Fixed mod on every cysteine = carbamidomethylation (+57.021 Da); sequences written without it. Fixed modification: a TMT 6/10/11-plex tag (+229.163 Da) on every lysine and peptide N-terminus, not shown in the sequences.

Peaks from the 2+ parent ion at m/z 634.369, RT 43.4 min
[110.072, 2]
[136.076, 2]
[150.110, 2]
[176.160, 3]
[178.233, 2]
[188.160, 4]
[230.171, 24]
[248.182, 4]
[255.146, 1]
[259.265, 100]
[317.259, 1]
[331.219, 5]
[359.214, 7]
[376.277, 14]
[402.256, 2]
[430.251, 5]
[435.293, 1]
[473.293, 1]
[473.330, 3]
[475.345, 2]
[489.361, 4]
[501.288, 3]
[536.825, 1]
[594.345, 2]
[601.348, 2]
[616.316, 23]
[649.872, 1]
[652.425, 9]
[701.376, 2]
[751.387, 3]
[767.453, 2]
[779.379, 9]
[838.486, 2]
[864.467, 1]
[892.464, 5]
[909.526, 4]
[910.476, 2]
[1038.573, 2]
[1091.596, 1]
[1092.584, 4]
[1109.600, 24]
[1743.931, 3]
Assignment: EAADYLK [high]
Monoisotopic mass: 1266.7225 Da
Intensity explained: 43%
Bonds covered: 6 of 6
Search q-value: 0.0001
Organism: Bacillus subtilis
Order not fixed by the main ion series: none
Marked peaks: 136.076 imm Y, 230.171 intact tag, 331.219 a(1), 359.214 b(1), 376.277 y(1), 402.256 a(2), 430.251 b(2), 473.293 a(3), 489.361 y(2), 501.288 b(3), 616.316 b(4), 652.425 y(3), 751.387 a(5), 767.453 y(4), 779.379 b(5), 838.486 y(5), 864.467 a(6), 892.464 b(6), 909.526 y(6)

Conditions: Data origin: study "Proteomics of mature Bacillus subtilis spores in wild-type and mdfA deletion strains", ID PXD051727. The sample material stems from Bacillus subtilis PY79. Recorded for this sample: strain: PY79; material: mature spores; extract: high pH reversed-phase peptide fraction; fraction: 3. The protein sample was treated with trypsin for digestion. Instrument for these spectra: Orbitrap Fusion.